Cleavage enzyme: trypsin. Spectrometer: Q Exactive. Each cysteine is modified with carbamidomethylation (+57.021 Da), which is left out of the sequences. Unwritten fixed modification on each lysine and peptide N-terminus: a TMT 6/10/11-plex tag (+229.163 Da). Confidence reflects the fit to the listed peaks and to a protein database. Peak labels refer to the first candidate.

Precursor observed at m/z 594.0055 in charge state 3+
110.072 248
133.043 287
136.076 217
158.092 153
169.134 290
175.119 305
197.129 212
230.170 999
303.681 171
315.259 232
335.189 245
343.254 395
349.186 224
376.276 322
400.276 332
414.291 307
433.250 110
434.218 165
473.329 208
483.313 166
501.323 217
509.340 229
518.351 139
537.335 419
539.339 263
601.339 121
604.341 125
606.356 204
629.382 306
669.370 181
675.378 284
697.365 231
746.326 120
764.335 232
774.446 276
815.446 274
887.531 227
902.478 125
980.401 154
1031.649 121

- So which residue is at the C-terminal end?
  Arginine, written R.

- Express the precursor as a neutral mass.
  1778.995 Da, obtained as 3 × (m/z − 1.00728).

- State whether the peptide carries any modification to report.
  Nope.

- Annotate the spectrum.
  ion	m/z
immonium H	110.072
immonium C(cam)	133.043
y1-NH3	158.092
y1	175.119
whole tag	230.170
a1	315.259
b1	343.254
b4++	349.186
b2	400.276
a3	509.340
b3	537.335
y6	604.341
a4	669.370
y7	675.378
b4	697.365
y8	774.446
y9	887.531

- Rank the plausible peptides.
    LGHCPVLVATSVAAR 99%
Probable second peptide in the scan: IASQADSIGQEAM[Oxidation]GR, 3+, precursor 593.63. Ions: b2 414.291, b3 501.323, b4 629.382, y7 764.335, b6 815.446, b7 902.478